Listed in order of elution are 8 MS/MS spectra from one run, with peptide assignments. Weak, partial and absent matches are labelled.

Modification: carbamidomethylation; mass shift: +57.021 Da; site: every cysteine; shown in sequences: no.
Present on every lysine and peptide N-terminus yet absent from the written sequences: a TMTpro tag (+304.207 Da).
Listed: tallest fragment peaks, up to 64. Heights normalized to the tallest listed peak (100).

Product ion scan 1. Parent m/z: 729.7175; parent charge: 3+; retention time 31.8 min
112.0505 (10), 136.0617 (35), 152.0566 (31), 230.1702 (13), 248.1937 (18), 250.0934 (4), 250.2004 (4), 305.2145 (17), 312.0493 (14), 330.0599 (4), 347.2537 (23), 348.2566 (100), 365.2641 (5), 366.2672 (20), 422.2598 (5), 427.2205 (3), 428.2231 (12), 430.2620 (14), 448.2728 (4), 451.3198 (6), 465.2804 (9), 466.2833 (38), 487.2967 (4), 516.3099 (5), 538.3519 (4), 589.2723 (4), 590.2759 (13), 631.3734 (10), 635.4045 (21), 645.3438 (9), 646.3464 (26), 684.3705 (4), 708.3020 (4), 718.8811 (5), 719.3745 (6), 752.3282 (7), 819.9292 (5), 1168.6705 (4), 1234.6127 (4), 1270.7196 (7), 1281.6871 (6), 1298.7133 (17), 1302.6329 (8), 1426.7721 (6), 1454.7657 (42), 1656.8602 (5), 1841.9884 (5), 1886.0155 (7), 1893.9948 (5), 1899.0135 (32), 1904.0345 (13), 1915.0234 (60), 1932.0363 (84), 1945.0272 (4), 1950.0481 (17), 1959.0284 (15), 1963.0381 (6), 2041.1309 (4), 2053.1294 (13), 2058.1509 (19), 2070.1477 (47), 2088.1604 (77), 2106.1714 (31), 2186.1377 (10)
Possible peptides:
1. RRPESAPAES[Phospho]SPSK (confidence 45%)
2. RRPESAPAESS[Phospho]PSK (confidence 40%)
The doubt is over which residue is modified.
Fragment assignments, taking the likeliest candidate: tag ion (305.2145), b4²⁺ (422.2598), y1 (451.3198), y2 (538.3519), y3 (635.4045), b10-H3PO4²⁺ (684.3705), b13-H3PO4²⁺ (819.9292), a9 (1270.7196), b9-NH3 (1281.6871), b9 (1298.7133), b11-H3PO4 (1454.7657)

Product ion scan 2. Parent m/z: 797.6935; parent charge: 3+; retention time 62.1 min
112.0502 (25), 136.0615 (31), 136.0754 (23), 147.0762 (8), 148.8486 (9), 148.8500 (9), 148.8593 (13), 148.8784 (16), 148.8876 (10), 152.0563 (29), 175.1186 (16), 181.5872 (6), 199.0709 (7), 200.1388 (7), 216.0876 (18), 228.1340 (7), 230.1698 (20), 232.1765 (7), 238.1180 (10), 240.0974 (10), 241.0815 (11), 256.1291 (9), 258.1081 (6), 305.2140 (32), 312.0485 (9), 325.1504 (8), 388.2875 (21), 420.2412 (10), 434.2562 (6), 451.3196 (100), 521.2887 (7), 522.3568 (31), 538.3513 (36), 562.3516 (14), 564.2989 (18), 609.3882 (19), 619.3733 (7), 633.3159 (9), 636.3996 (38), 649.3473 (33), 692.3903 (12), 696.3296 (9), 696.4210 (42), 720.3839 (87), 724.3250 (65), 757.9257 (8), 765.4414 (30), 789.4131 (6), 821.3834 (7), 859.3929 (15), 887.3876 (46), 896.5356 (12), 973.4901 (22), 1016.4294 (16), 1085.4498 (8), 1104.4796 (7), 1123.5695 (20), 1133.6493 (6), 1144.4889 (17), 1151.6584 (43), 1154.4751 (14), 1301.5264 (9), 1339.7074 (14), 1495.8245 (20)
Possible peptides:
1. DSGCYES[Phospho]SENLENAK (confidence 60%)
2. DSGCYESS[Phospho]ENLENAK (confidence 40%)
The doubt is over which residue is modified.
Fragment assignments, taking the likeliest candidate: immonium Y (136.0754), tag ion (305.2140), b1 (420.2412), y1 (451.3196), y2 (522.3568), b3 (564.2989), y3-NH3 (619.3733), y3 (636.3996), a4 (696.3296), b4 (724.3250), y4 (765.4414), a5 (859.3929), b5 (887.3876), b6 (1016.4294), b7-H3PO4 (1085.4498), b9-H3PO4 (1301.5264)

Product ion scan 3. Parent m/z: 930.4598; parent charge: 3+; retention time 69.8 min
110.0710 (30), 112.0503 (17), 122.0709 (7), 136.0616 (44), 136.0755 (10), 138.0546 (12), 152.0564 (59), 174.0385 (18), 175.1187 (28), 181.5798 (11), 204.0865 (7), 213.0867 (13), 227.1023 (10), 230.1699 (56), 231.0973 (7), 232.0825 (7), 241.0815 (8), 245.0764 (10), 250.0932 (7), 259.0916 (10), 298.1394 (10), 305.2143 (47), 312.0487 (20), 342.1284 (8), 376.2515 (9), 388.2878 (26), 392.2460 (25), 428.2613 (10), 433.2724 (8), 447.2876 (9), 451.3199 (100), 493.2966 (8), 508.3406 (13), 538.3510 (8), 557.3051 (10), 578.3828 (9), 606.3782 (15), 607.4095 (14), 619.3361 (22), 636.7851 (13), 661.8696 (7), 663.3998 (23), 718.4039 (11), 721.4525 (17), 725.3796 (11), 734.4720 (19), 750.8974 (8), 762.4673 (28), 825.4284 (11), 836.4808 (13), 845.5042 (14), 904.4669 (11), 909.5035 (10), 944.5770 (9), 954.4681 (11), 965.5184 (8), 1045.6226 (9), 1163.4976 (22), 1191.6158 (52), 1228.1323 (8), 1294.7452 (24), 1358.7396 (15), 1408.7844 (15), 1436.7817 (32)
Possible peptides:
1. STIGVM[Oxidation]VTAS[Phospho]HNPEEDNGVK (confidence 55%)
2. STIGVM[Oxidation]VT[Phospho]ASHNPEEDNGVK (confidence 40%)
The doubt is over which residue is modified.
Fragment assignments, taking the likeliest candidate: immonium H (110.0710), tag ion (305.2143), b1 (392.2460), y1 (451.3199), b2 (493.2966), a3 (578.3828), b3 (606.3782), y3 (607.4095), b4 (663.3998), y4 (721.4525), a5 (734.4720), b12-H3PO4²⁺ (750.8974), b5 (762.4673), y5 (836.4808), b6-CH4SO (845.5042), b6 (909.5035), b7-CH4SO (944.5770), y6 (965.5184), b8-CH4SO (1045.6226), y8 (1191.6158)

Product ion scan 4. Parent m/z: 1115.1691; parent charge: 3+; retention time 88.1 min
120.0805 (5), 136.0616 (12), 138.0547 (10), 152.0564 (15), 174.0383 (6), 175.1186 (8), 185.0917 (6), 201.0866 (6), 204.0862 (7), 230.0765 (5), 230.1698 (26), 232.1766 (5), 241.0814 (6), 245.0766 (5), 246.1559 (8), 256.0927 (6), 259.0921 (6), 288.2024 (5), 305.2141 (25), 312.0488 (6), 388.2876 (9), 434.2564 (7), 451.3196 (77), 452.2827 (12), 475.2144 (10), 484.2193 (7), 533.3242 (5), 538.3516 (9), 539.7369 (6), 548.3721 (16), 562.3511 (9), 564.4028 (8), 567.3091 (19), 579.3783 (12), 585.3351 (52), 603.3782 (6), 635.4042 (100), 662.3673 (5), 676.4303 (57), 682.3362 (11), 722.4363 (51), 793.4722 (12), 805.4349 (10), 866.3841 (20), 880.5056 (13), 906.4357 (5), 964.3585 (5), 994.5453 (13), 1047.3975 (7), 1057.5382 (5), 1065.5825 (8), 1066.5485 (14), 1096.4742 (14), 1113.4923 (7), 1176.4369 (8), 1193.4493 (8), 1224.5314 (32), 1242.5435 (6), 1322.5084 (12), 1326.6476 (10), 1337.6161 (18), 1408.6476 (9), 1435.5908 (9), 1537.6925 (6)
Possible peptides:
1. FDDS[Phospho]DTEQIAEEGDDNLANSASPSK (confidence 99%)
Fragment assignments: immonium F (120.0805), internal SP (185.0917), internal AE (201.0866), internal DN (230.0765), internal EE-H2O (241.0814), internal EE (259.0921), tag ion (305.2141), y1 (451.3196), b1 (452.2827), y2 (538.3516), b2 (567.3091), y3 (635.4042), b3 (682.3362), y4 (722.4363), y5 (793.4722), b5-H3PO4 (866.3841), y6 (880.5056), b5 (964.3585), y7 (994.5453), b6-H2O (1047.3975), y8 (1065.5825), b7-H3PO4 (1096.4742), b7-H2O (1176.4369), b8-H3PO4 (1224.5314), b8 (1322.5084), b9-H3PO4 (1337.6161), b10-H3PO4 (1408.6476), b9 (1435.5908), b11-H3PO4 (1537.6925)

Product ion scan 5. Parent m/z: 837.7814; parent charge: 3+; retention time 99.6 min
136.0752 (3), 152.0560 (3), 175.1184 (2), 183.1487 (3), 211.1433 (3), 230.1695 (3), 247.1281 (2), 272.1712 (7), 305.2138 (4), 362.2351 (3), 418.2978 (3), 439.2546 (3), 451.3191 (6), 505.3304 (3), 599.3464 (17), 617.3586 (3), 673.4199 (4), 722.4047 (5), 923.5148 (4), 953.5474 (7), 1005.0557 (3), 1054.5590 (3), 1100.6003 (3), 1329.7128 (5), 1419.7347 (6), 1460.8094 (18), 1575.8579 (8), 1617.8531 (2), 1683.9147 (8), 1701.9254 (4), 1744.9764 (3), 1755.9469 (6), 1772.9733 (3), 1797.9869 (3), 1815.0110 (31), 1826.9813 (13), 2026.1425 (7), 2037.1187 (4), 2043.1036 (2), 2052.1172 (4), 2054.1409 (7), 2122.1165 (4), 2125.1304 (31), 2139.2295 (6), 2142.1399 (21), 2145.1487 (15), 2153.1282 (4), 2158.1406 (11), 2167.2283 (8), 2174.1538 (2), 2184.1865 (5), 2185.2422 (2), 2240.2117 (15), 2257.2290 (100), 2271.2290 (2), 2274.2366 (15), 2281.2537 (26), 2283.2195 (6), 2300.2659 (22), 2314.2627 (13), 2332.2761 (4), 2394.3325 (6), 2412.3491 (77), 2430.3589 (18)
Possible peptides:
1. GPAS[Phospho]PTRPAAPRPTEAPLLDL (confidence 85%)
Fragment assignments: y2 (247.1281), tag ion (305.2138), b1 (362.2351), b4-H3PO4 (599.3464), y14-NH3²⁺ (722.4047), b7-H3PO4 (953.5474), y14 (1460.8094), b15-H3PO4 (1772.9733), y17-NH3 (1797.9869), y17 (1815.0110), y20-H3PO4 (2052.1172), b18-H3PO4 (2054.1409), b19-H3PO4 (2167.2283)

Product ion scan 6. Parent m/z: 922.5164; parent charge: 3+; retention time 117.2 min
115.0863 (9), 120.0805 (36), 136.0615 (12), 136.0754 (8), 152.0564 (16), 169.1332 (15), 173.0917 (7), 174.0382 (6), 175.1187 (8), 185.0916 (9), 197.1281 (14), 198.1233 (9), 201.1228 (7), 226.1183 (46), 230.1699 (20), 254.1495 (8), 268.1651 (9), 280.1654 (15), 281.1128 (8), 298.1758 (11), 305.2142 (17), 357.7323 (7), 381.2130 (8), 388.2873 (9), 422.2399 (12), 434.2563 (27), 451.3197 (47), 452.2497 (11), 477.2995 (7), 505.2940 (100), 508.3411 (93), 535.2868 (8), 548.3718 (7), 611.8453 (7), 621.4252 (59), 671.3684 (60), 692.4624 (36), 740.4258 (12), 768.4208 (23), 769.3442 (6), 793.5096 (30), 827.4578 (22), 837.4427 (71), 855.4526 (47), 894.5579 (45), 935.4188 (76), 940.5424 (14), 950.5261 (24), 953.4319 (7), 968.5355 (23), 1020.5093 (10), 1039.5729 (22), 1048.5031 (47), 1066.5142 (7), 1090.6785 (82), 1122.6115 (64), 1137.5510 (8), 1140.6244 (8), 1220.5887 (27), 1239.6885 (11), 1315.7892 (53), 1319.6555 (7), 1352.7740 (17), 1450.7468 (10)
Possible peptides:
1. EAPS[Phospho]PSIATVLPQPVTTALGK (confidence 99%)
Fragment assignments: internal PV-CO (169.1332), internal AT (173.0917), internal PS (185.0916), internal PV (197.1281), internal PQ-CO (198.1233), internal SI (201.1228), internal PQ (226.1183), internal PSI-H2O (280.1654), internal PSI (298.1758), tag ion (305.2142), internal PQPV (422.2399), b1 (434.2563), y1 (451.3197), a2 (477.2995), b2 (505.2940), y2 (508.3411), y3 (621.4252), b4-H3PO4 (671.3684), y4 (692.4624), b5-H3PO4 (768.4208), b4 (769.3442), y5 (793.5096), b6-H3PO4 (855.4526), y6 (894.5579), b6-H2O (935.4188), b6 (953.4319), b7-H3PO4 (968.5355), b8-H3PO4 (1039.5729), b7-H2O (1048.5031), b7 (1066.5142), y8 (1090.6785), y19-NH3²⁺ (1122.6115), b8 (1137.5510), b9-H3PO4 (1140.6244), b9-H2O (1220.5887), b10-H3PO4 (1239.6885), y10 (1315.7892), b10-H2O (1319.6555), b11-H3PO4 (1352.7740), b11 (1450.7468)

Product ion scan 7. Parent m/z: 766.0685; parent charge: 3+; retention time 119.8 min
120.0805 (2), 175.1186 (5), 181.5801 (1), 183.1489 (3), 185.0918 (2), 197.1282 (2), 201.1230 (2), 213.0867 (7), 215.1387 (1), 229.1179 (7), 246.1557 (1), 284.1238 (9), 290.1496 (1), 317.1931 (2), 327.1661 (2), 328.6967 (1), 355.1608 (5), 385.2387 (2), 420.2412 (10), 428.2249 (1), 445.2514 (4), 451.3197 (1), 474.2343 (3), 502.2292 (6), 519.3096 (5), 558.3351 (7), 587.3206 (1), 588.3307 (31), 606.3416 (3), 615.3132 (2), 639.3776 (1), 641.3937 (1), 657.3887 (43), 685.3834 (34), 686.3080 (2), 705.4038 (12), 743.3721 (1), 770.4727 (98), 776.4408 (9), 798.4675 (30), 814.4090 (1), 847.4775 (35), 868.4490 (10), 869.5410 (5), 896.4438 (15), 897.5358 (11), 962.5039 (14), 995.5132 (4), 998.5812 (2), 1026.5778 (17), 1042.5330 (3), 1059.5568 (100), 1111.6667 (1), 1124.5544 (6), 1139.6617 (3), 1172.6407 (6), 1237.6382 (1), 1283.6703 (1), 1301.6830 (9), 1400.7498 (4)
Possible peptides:
1. DVS[Phospho]PIVEIPDAAFIQAAR (confidence 99%)
Fragment assignments: immonium F (120.0805), y1 (175.1186), internal PD-CO (185.0918), internal VE-CO (201.1230), internal PD (213.0867), internal VE (229.1179), y2 (246.1557), internal PDA (284.1238), internal AAF (290.1496), y3 (317.1931), internal PDAA (355.1608), b1 (420.2412), y4-NH3 (428.2249), y4 (445.2514), internal PDAAF (502.2292), b2 (519.3096), y5 (558.3351), b3-H3PO4 (588.3307), internal PDAAFI (615.3132), b4-H3PO4 (685.3834), b3 (686.3080), y6 (705.4038), y7 (776.4408), b5-H3PO4 (798.4675), y8 (847.4775), a5 (868.4490), b5 (896.4438), b6-H3PO4 (897.5358), y9 (962.5039), b6 (995.5132), b7-H3PO4 (1026.5778), y10-NH3 (1042.5330), y10 (1059.5568), b7 (1124.5544), b8-H3PO4 (1139.6617), y11 (1172.6407), b8 (1237.6382), y12-H2O (1283.6703), y12 (1301.6830), y13 (1400.7498)

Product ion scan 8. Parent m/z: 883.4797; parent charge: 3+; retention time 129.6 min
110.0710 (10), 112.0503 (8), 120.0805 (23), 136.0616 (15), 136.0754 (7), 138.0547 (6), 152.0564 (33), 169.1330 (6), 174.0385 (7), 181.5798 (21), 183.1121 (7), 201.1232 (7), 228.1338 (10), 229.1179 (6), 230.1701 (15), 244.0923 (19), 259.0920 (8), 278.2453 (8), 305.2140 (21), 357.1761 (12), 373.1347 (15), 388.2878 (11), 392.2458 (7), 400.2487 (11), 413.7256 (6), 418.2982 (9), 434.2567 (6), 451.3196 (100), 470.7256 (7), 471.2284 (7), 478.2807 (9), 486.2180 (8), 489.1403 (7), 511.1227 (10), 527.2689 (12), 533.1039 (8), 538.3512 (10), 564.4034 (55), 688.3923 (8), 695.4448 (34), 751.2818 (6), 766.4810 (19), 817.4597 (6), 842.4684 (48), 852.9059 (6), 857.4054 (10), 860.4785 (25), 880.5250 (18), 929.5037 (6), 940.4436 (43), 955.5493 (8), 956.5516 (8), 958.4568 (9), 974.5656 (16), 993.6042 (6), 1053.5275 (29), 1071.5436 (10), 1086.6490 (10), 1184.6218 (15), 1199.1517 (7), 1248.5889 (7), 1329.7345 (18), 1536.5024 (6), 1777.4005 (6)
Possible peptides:
1. SLS[Phospho]NATIINEEVLNAMLK (confidence 98%)
Fragment assignments: internal EV-CO (201.1232), internal IN (228.1338), internal EV (229.1179), internal NE (244.0923), internal EE (259.0920), tag ion (305.2140), internal INE (357.1761), internal NEE (373.1347), b1 (392.2458), y1 (451.3196), internal INEE (486.2180), y2 (564.4034), b4-H3PO4 (688.3923), y3 (695.4448), y4 (766.4810), b5 (857.4054), b6-H3PO4 (860.4785), y5 (880.5250), b6-H2O (940.4436), b6 (958.4568), y6 (993.6042), b7-H2O (1053.5275), b7 (1071.5436), b8-H3PO4 (1086.6490), b8 (1184.6218), b10-H3PO4 (1329.7345)

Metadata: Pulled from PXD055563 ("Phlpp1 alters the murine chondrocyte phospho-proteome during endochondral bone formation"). Organism: Mus musculus. The sample: material: chondrocytes; extract: phosphopeptide enriched (Fe-NTA); fraction: 06. The protease used was trypsin. The mass spectrometer used for acquisition was Orbitrap Fusion Lumos.